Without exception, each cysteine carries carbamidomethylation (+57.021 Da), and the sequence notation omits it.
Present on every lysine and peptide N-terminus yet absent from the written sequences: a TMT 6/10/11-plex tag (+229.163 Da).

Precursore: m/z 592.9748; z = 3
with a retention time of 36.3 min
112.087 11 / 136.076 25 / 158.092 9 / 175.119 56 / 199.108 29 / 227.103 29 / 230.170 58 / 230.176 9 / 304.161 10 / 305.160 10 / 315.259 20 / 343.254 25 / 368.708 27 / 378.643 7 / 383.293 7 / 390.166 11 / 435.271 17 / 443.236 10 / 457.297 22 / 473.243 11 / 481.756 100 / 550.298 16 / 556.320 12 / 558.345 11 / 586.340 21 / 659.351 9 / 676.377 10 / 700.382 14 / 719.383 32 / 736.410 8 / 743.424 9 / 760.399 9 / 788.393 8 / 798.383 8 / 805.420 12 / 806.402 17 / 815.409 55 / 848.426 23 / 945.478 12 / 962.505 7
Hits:
1. INENDPEYIRER 99%
Elemental formula: C73[13C]4H122N21[15N]O26; Monoisotopic mass: 1775.9005 Da; Precursor error: +1.2 ppm; Explained intensity: 84%; Bond coverage: 8 of 11; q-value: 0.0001; Source protein: Gamma-adducin (ADD3, Q9UEY8); Protein's organism: Homo sapiens; Order taken from the database: P6-E7, Y8-R10
Marked peaks:
112.087 11 (imm(R-NH3)) / 136.076 25 (imm(Y)) / 158.092 9 (y1-NH3) / 175.119 56 (y1) / 199.108 29 (int PE-CO) / 227.103 29 (int PE) / 230.170 58 (cleaved tag) / 230.176 9 (unknown) / 304.161 10 (y2) / 305.160 10 (unknown) / 315.259 20 (a1) / 343.254 25 (b1) / 368.708 27 (y5++) / 378.643 7 (unknown) / 383.293 7 (unknown) / 390.166 11 (int PEY) / 435.271 17 (unknown) / 443.236 10 (y3-NH3) / 457.297 22 (b2) / 473.243 11 (y7-NH3++) / 481.756 100 (y7++) / 550.298 16 (unknown) / 556.320 12 (y4-NH3) / 558.345 11 (a3) / 586.340 21 (b3) / 659.351 9 (int PEYIR) / 676.377 10 (unknown) / 700.382 14 (b4) / 719.383 32 (y5-NH3) / 736.410 8 (y5) / 743.424 9 (unknown) / 760.399 9 (unknown) / 788.393 8 (int PEYIRE) / 798.383 8 (b5-NH3) / 805.420 12 (unknown) / 806.402 17 (unknown) / 815.409 55 (b5) / 848.426 23 (y6-NH3) / 945.478 12 (y7-NH3) / 962.505 7 (y7)

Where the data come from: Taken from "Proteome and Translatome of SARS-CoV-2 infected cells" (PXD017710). organism=Homo sapiens. Experimental condition: run type: fraction series; material: cells; fraction: 1. Protease used: trypsin. For these measurements the instrument was Q Exactive HF and fragmentation was done by HCD.